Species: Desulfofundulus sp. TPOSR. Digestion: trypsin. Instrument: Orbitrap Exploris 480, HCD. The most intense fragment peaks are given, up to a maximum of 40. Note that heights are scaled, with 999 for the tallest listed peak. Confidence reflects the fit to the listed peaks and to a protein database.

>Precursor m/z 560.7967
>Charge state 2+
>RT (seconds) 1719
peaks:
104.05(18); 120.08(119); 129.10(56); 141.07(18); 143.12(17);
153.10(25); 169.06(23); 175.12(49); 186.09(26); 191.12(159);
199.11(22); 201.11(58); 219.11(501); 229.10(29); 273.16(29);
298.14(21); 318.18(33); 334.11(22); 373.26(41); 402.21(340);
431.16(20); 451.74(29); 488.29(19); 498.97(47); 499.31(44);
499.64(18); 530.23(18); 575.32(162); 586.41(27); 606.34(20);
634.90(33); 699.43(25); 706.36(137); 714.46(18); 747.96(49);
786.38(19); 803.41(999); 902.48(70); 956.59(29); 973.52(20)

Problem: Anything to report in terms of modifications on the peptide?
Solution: Modifications to report: none.

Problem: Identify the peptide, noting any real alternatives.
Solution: FAVPMSDVVR (99%)

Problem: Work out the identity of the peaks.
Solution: 175.12 [y1], 373.26 [y3], 488.29 [y4], 575.32 [y5], 706.36 [y6], 803.41 [y7], 402.21 [y7^2+], 902.48 [y8], 451.74 [y8^2+], 973.52 [y9], 219.11 [b2], 318.18 [b3], 786.38 [y7-NH3], 201.11 [b2-H2O], 191.12 [a2], 229.10 [internal PM], 334.11 [internal MSD], 431.16 [internal PMSD], 530.23 [internal PMSDV], 104.05 [immonium M], 120.08 [immonium F]